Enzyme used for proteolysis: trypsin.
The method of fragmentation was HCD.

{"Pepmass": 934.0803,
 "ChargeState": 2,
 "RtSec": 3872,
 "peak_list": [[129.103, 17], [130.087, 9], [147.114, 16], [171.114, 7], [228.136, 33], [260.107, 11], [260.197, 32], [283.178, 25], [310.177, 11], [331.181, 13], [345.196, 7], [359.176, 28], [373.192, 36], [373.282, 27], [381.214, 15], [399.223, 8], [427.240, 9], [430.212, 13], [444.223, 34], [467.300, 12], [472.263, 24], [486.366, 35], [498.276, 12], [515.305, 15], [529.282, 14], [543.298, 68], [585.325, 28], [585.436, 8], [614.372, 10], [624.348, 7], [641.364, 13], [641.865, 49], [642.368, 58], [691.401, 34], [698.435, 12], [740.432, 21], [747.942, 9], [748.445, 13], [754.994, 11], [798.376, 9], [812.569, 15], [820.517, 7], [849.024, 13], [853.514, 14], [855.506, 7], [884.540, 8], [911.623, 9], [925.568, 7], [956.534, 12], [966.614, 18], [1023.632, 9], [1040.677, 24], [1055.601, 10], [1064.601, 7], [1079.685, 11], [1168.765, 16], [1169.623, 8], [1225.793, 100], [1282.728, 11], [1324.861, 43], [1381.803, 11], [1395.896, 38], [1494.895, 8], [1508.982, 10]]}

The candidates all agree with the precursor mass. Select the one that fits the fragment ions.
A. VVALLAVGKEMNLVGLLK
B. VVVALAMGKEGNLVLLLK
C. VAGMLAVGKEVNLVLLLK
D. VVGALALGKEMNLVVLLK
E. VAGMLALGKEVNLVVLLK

Best fit: C

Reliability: firm
Identified fragments: 147.114 [y1]; 260.197 [y2]; 373.282 [y3]; 486.366 [y4]; 585.436 [y5]; 812.569 [y7]; 911.623 [y8]; 1040.677 [y9]; 1168.765 [y10]; 1225.793 [y11]; 1324.861 [y12]; 1395.896 [y13]; 1508.982 [y14]; 754.994 [y14^2]; 820.517 [y15^2]; 849.024 [y16^2]; 884.540 [y17^2]; 171.114 [b2]; 228.136 [b3]; 359.176 [b4]; 472.263 [b5]; 543.298 [b6]; 642.368 [b7]; 956.534 [b10]; 1055.601 [b11]; 585.325 [b12^2]; 1282.728 [b13]; 641.865 [b13^2]; 1381.803 [b14]; 691.401 [b14^2]; 747.942 [b15^2]; 129.103 [y1-H2O]; 130.087 [y1-NH3]; 331.181 [a4]; 515.305 [a6]; 614.372 [a7]; 925.568 [prec-NH3^2]; 260.107 [AGM internal]; 373.192 [AGML internal]; 748.445 [b15^2 iso1]